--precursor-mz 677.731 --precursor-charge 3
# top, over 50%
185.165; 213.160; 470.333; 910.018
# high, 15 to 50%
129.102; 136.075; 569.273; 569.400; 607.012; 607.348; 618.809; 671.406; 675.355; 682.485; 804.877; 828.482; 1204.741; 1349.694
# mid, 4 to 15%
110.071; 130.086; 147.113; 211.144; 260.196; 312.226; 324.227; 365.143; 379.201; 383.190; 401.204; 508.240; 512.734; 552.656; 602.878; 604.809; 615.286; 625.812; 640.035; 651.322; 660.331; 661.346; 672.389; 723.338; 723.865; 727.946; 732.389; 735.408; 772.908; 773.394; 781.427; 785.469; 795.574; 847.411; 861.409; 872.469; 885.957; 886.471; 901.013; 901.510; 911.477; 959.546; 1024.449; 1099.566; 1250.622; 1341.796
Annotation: 110.07 [Imm-H] | 129.10 [y1-H2O] | 130.09 [y1-NH3] | 136.08 [Imm-Y] | 147.11 [y1] | 185.17 [a2] | 211.14 [PL internal] | 213.16 [b2] | 260.20 [y2] | 324.23 [PLL internal] | 365.14 [YSN internal] | 470.33 [y4] | 552.66 [y16+++] | 569.40 [y5] | 602.88 [y12++] | 607.01 [y17+++] | 607.35 [y17+++ 13C] | 618.81 [b12++] | 640.04 [y18+++] | 671.41 [y13++] | 675.36 [b13++] | 682.49 [y6] | 727.95 [y14++] | 772.91 [b15-NH3++] | 781.43 [b15++] | 795.57 [y7] | 828.48 [y16++] | 901.01 [y17-H2O++] | 901.51 [y17-NH3++] | 910.02 [y17++] | 959.55 [y18++] | 1204.74 [y12] | 1341.80 [y13] | 1349.69 [b13]
Assignment: IVYSNLHGTGGHIIVPLLK [confident, 99%]
Molecular formula: C95H155N25O24
Calculated mass: 2030.1677 Da
Share of listed intensity explained: 74%
Source protein: Phosphoglucomutase/phosphomannomutase alpha/beta/alpha domain I (Amuc_0155, B2ULV5)
Measured neutral mass: 2030.171 Da
Order taken from the database: S4-N5, G8-H12, P16-L17

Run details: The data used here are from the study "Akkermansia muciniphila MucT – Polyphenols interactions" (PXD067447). The specimen is from Akkermansia muciniphila ATCC BAA-835. Conditions of this sample: strain: MucT (ATCC BAA-835); material: cells; medium: basal medium; treatment: vehicle control; time: 12 h. Digestion of the proteins employed trypsin. Spectra from Orbitrap Exploris 480, fragmentation method HCD.